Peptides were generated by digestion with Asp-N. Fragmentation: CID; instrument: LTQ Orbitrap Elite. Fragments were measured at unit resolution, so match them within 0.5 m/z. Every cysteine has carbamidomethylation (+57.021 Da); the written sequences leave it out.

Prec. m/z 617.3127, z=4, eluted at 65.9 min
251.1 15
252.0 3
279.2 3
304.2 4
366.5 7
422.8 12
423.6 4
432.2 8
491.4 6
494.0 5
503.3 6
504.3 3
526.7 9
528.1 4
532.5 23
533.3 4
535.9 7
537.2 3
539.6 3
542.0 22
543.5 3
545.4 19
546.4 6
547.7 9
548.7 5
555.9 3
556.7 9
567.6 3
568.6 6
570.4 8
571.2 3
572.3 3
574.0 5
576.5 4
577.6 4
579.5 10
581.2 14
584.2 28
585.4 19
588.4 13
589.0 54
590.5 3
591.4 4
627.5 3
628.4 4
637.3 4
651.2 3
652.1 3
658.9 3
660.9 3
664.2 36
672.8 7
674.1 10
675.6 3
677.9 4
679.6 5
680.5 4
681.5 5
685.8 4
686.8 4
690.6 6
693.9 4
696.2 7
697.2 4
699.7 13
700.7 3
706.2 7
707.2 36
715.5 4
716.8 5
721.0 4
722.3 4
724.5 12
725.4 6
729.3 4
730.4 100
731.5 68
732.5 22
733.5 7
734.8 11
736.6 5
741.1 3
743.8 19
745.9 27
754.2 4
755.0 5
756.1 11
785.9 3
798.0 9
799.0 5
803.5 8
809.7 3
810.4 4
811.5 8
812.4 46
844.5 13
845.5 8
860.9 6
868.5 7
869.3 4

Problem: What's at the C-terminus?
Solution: Glutamate (E).

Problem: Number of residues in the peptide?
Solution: 20 residues.

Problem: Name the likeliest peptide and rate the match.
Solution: DYAKRLTEYCGGAHIWLKRE (0.99)

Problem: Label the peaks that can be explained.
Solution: 304.2 y_2; 432.2 y_3; 545.4 y_4; 844.5 y_6; 422.8 y_6^2; 584.2 y_10^2; 664.2 y_11^2; 743.8 b_13^2; 812.4 b_14^2; 579.5 b_15^3; 251.1 a_2; 730.4 y_18^3 or b_6-NH3; 546.4 y_4 M+1; 845.5 y_6 M+1

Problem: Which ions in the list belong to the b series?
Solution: b13, b14 and b15.